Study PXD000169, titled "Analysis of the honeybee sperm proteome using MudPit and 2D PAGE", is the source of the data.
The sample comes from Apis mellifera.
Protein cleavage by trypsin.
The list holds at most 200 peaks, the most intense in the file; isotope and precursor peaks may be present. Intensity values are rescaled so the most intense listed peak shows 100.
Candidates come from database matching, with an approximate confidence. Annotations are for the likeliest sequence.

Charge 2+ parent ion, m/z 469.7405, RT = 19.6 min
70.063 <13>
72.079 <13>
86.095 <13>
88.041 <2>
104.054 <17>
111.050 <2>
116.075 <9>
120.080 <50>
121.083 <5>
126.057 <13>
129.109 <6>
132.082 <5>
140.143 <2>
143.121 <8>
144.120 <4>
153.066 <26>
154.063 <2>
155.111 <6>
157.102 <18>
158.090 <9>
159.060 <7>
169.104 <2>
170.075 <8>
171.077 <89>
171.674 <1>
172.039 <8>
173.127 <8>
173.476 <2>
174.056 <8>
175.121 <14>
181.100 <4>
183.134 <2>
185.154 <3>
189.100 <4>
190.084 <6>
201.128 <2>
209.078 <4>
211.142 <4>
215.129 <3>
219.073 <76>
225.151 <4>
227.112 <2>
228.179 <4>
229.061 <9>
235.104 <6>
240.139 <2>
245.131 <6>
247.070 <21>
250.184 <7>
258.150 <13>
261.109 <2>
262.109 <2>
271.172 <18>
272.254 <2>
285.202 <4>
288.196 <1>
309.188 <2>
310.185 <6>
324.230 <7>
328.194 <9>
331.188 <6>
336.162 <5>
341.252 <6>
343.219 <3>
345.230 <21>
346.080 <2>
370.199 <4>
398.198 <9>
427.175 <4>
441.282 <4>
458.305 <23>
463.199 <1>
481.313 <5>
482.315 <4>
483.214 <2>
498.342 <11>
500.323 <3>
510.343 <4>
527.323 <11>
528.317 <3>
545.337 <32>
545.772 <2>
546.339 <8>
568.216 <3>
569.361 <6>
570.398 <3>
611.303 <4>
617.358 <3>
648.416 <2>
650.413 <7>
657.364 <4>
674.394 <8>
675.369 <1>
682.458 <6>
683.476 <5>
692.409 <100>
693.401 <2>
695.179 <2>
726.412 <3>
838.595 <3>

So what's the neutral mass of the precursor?
Neutral mass = 2 × (m/z − 1.00728) = 937.466 Da.

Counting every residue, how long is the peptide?
Peptide length = 8 residues.

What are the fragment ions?
175.121	y(1)
288.196	y(2)
345.230	y(3)
458.305	y(4)
545.337	y(5)
692.409	y(6)
247.070	b(2)
158.090	y(1)-NH3
271.172	y(2)-NH3
328.194	y(3)-NH3
441.282	y(4)-NH3
527.323	y(5)-H2O
528.317	y(5)-NH3
674.394	y(6)-H2O
675.369	y(6)-NH3
229.061	b(2)-H2O
88.041	a(1)
219.073	a(2)
235.104	internal-FS
86.095	imm L/I
104.054	imm M
120.080	imm F
129.109	imm R
121.083	imm F M+1
546.339	y(5) M+1
693.401	y(6) M+1

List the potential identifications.
DMFSLGIR [secure, 99%]

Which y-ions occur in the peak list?
y1, y2, y3, y4, y5 and y6.

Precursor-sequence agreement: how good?
Theory gives m/z 469.7418; the error is then -2.9 ppm.

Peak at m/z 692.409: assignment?
Ion: y(6). m/z: 692.409. Corresponds to the last 6 residues (FSLGIR), charge 1+.

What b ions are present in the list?
b2.